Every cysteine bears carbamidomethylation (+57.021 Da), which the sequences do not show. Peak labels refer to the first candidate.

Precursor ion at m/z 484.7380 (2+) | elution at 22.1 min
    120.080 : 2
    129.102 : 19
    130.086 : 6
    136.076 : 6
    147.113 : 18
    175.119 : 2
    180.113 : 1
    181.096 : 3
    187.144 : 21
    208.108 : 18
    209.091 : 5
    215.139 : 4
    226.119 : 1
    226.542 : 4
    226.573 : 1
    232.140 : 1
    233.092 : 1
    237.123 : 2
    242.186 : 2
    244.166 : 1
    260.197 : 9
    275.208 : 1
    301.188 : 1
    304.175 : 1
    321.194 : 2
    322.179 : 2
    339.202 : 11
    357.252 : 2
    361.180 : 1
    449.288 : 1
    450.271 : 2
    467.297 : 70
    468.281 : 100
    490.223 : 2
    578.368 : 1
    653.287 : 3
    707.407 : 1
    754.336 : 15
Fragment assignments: 175.12 y1, 232.14 y2, 361.18 y3, 490.22 y4, 653.29 y5, 754.34 y6, 215.14 b2, 187.14 a2, 136.08 imm Y
Call: TITYEEGR
ID confidence: highly likely, 95%
Lower-ranked matches: -
Modifications: none
Monoisotopic mass: 967.4611 Da
Precursor mass error: +0.4 ppm
Species: Fervidobacterium pennivorans
Termini: one end was not made by the enzyme
Residues the ladder does not order: T1-I2

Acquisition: This one is from Fervidobacterium pennivorans DSM 9078. Recorded for this sample: strain: DSM 9078; genome: CP003260. Enzymatic digestion was performed using trypsin. Data acquired on Orbitrap Exploris 480.